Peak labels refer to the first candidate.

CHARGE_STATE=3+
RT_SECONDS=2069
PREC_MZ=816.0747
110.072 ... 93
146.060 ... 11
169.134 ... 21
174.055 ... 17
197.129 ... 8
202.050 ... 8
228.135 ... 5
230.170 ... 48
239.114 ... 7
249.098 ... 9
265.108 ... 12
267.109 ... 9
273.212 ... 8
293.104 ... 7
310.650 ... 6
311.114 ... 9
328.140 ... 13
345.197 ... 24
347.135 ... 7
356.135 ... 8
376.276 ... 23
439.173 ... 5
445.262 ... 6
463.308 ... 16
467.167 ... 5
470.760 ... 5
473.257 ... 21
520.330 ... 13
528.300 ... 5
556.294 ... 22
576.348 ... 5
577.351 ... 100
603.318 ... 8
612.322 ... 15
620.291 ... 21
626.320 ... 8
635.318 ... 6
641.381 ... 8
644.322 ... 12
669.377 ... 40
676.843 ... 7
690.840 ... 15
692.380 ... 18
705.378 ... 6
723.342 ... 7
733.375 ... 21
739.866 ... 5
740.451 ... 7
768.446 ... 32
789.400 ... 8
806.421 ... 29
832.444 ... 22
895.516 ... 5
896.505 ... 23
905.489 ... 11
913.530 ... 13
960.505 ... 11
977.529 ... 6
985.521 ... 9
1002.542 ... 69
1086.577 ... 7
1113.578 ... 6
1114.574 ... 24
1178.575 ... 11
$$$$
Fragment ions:
* 376.276 = y1 +K(tmt)
* 463.308 = y2 +S
* 520.330 = y3 +G
* 577.351 = y4 +G
* 692.380 = y5 +D
* 806.421 = y6 +N
* 905.489 = y7 +V
* 1002.542 = y8 +P
* 345.197 = b1 +(tmt)-D
* 473.257 = b2 +Q
* 620.291 = b3 +M(ox)
* 733.375 = b4 +L
* 832.444 = b5 +V
* 960.505 = b6 +Q
* 1178.575 = b7 +W(diox)
* 789.400 = y6-NH3
* 985.521 = y8-NH3
* 1113.578 = y9-H2O
* 556.294 = b3-CH4SO
* 669.377 = b4-CH4SO
* 768.446 = b5-CH4SO
* 896.505 = b6-CH4SO
* 1114.574 = b7-CH4SO
* 445.262 = a2
* 705.378 = a4
* 169.134 = PV-CO internal
* 197.129 = PV internal
* 228.135 = VQ internal
* 239.114 = HE-CO internal
* 249.098 = HE-H2O internal
* 267.109 = HE internal
* 328.140 = W(diox)H-CO internal
* 347.135 = QW(diox) internal
* 356.135 = W(diox)H internal
* 110.072 = immonium H
* 230.170 = cleaved tag
Peptide candidates:
1. (tmt)-DQM(ox)LVQW(diox)HEPVNDGGSK(tmt) (90%)
Modifications: a TMT 6/10/11-plex tag on the N-terminus, oxidation on M3, dioxidation on W7 and a TMT 6/10/11-plex tag on K17 | Intensity explained: 78% | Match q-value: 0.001 | Protein match: Titin (Ttn, A2ASS6) | Residues whose order the peaks leave open: H8-E9

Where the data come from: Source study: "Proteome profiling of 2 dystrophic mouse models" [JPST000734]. The material is from Mus musculus. Sample details: strain: C57BL/6 background; material: tibialis anterior muscle; health: mixed: healthy and Duchenne muscular dystrophy models; time: 80 weeks of age; multiplexed genotypes: wild type, mdx, mdx52 (3 mice each); fraction: IEF fraction 43. Digestion: trypsin. Fragmentation: HCD; instrument: Q Exactive.